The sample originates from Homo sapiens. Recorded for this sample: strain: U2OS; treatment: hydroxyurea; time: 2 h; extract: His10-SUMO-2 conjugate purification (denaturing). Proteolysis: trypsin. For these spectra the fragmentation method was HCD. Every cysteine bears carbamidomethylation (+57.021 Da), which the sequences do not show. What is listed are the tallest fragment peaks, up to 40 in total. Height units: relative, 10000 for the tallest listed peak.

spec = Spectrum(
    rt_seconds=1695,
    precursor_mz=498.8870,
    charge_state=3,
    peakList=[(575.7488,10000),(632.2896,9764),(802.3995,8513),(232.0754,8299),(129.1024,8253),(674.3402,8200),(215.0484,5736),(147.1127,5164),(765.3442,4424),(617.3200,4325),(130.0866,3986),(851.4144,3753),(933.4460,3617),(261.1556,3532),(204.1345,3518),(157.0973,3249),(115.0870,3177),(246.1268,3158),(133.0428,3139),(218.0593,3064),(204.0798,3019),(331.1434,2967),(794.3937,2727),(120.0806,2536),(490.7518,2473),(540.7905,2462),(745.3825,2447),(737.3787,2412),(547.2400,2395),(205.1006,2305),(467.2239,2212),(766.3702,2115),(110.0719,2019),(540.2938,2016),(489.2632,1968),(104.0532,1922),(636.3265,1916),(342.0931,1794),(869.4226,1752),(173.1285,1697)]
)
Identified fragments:
| m/z | ion |
|---|---|
| 147.1127 | y1 +K |
| 617.3200 | y5 |
| 674.3402 | y6 +G |
| 745.3825 | y7 +A |
| 802.3995 | y8 +G |
| 933.4460 | y9 +M |
| 467.2239 | y9++ |
| 547.2400 | y10++ +C |
| 575.7488 | y11++ +G |
| 632.2896 | y12++ +L |
| 232.0754 | b2 +AC |
| 129.1024 | y1-H2O |
| 130.0866 | y1-NH3 |
| 204.0798 | a2 |
| 218.0593 | internal GC |
| 331.1434 | internal CLG |
| 104.0532 | immonium M |
| 133.0428 | immonium C(cam) |
Best match: ACLGCMGAGPGRCK 99%
Mods: only the fixed ones
Explained intensity: 60%
Protein: Protein disulfide isomerase CRELD1 (CRELD1, Q96HD1)
Organism: Homo sapiens
Neutral mass: 1493.639 Da